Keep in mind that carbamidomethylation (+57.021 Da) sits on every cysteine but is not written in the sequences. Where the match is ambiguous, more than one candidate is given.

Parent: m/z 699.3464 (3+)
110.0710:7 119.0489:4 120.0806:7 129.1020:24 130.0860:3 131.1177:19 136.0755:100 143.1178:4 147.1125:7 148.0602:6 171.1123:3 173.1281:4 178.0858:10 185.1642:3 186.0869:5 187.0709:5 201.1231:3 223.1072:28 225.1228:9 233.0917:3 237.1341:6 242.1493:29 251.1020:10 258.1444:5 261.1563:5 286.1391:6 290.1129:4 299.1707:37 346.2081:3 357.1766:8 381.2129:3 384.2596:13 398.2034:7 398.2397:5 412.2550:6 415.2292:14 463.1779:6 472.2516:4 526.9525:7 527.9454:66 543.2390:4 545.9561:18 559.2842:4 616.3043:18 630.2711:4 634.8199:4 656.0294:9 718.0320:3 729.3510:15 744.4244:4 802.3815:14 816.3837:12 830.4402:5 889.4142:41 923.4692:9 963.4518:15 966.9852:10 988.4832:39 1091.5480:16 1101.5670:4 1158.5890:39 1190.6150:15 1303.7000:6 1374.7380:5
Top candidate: YSGEGDLAIVKFSPNEQNK, almost certain, 99%
PTMs: none
Theoretical neutral mass: 2095.0222 Da
Protein: Glutamyl endopeptidase (sspA, P0C1U8)
Species: Staphylococcus aureus
Neutral mass: 2095.017 Da
Order taken from the database: G3-E4, G5-L7, P14-Q17
Labelled peaks: 120.0806 Imm-F, 129.1020 y1-H2O, 130.0860 y1-NH3, 136.0755 Imm-Y, 147.1125 y1, 223.1072 a2, 233.0917 b2-H2O, 251.1020 b2, 261.1563 y2, 286.1391 GDL internal, 290.1129 b3-H2O, 357.1766 GDLA internal, 729.3510 y6, 816.3837 y7, 830.4402 y15^2, 923.4692 y17^2, 963.4518 y8, 966.9852 y18^2, 1091.5480 y9, 1190.6150 y10, 1303.7000 y11, 1374.7380 y12

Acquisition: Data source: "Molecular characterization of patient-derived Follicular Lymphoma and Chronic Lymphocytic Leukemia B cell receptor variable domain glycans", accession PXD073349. Biological source: Homo sapiens. Experimental condition: material: B cell receptor immunoglobulin (gel band); isotype: IgM. Digestion enzyme: trypsin. The instrument was Orbitrap Exploris 480.